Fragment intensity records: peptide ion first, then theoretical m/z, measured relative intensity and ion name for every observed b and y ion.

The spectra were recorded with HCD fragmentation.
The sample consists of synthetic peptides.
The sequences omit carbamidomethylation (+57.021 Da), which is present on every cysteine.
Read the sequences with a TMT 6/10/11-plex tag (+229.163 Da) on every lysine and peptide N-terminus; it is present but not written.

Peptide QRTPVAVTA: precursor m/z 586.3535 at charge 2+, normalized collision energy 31
  191.103 39% = y2
  290.171 4% = y3
  358.229 2% = b1
  406.253 17% = b5++
  441.772 63% = b6++
  491.306 100% = b7++
  514.330 4% = b2
  541.830 76% = b8++
  557.329 3% = y6
  615.378 4% = b3
  658.377 2% = y7
  811.499 11% = b5
  814.478 5% = y8
  882.536 39% = b6
  981.604 40% = b7

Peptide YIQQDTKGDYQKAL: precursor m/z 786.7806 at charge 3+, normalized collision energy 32
  393.234 38% = b1
  506.318 22% = b2
  560.397 12% = y3
  634.376 12% = b3
  668.387 13% = b7++
  688.456 6% = y4
  690.916 8% = y8++
  696.898 6% = b8++
  741.440 100% = y9++
  754.411 72% = b9++
  762.435 7% = b4
  798.953 9% = y10++
  835.943 5% = b10++
  851.519 35% = y5
  862.983 10% = y11++
  877.462 44% = b5
  899.972 6% = b11++
  927.012 13% = y12++
  966.546 3% = y6
  978.509 3% = b6
  983.554 15% = y13++
  1023.567 12% = y7

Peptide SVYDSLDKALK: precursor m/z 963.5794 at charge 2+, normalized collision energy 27
  376.276 46% = y1
  416.271 26% = b2
  489.360 19% = y2
  616.903 100% = y7++
  674.416 18% = y8++
  694.361 71% = b4
  755.948 23% = y9++
  775.945 23% = b10++
  805.482 17% = y10++
  917.655 84% = y4
  1009.504 71% = b7
  1232.798 49% = y7
  1510.888 18% = y9

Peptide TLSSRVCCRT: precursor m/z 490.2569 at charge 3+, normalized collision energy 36
  120.066 12% = y1
  276.167 5% = y2
  298.618 6% = y4++
  331.218 36% = b1
  387.737 43% = b5++
  436.197 22% = y3
  437.271 6% = b6++
  444.302 61% = b2
  469.718 8% = y7++
  513.234 8% = y8++
  517.287 41% = b7++
  531.334 59% = b3
  569.776 32% = y9++
  596.228 100% = y4
  618.366 21% = b4
  695.296 72% = y5

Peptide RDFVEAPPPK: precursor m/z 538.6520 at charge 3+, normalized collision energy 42
  193.639 2% = b1++
  237.168 11% = y2++
  251.153 31% = b2++
  285.694 38% = y3++
  324.687 12% = b3++
  334.221 9% = y4++
  374.221 11% = b4++
  376.276 64% = y1
  386.271 6% = b1
  438.742 52% = b5++
  473.328 100% = y2
  474.261 16% = b6++
  501.298 7% = b2
  522.787 16% = b7++
  570.381 46% = y3
  648.367 4% = b3
  667.434 10% = y4
  747.435 5% = b4
  876.478 24% = b5
  947.515 8% = b6

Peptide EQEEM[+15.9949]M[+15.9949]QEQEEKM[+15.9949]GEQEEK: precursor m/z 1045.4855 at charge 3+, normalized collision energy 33
  359.213 80% = b1
  376.276 100% = y1
  487.271 40% = b2
  505.318 60% = y2
  616.314 60% = b3
  634.361 20% = y3
  726.892 60% = y8++
  745.357 40% = b4
  762.419 40% = y4
  791.413 40% = y9++
  919.964 20% = y11++
  948.484 60% = y6
  984.485 20% = y12++

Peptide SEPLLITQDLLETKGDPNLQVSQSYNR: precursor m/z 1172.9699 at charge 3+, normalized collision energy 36
  175.119 8% = y1
  289.162 2% = y2
  317.202 15% = b1
  446.245 49% = b2
  452.225 3% = y3
  539.257 5% = y4
  543.298 5% = b3
  656.382 21% = b4
  667.316 3% = y5
  754.348 13% = y6
  769.466 34% = b5
  853.416 8% = y7
  882.550 25% = b6
  917.984 3% = y14++
  968.508 10% = y15++
  981.475 7% = y8
  983.597 7% = b7
  1020.603 7% = b14++
  1033.029 5% = y16++
  1049.114 3% = b15++
  1089.571 3% = y17++
  1094.559 5% = y9
  1106.627 62% = b16++
  1111.656 3% = b8
  1146.113 11% = y18++
  1203.627 3% = y19++
  1208.602 2% = y10
  1212.175 3% = b18++
  1226.683 16% = b9
  1267.656 2% = y20++
  1268.717 3% = b19++
  1305.655 100% = y11
  1318.180 5% = y21++
  1332.747 3% = b20++
  1339.767 3% = b10
  1374.722 3% = y22++
  1420.682 2% = y12
  1452.851 3% = b11
  1477.703 7% = y13
  1536.332 5% = y25++
  1581.894 3% = b12
  1671.895 2% = b26++

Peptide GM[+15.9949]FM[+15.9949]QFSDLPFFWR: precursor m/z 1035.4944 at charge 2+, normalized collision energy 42
  175.119 54% = y1
  287.192 45% = b1
  361.198 16% = y2
  434.227 8% = b2
  508.267 9% = y3
  581.295 6% = b3
  655.335 4% = y4
  752.388 30% = y5
  865.472 100% = y6
  980.499 8% = y7
  1067.531 4% = y8
  1214.599 6% = y9
  1342.658 4% = y10

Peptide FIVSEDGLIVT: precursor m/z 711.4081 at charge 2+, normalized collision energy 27
  120.066 1% = y1
  219.134 14% = y2
  332.218 1% = y3
  589.391 11% = b3
  676.423 3% = b4
  805.466 3% = b5
  920.493 5% = b6
  977.514 74% = b7
  1090.598 100% = b8
  1203.682 34% = b9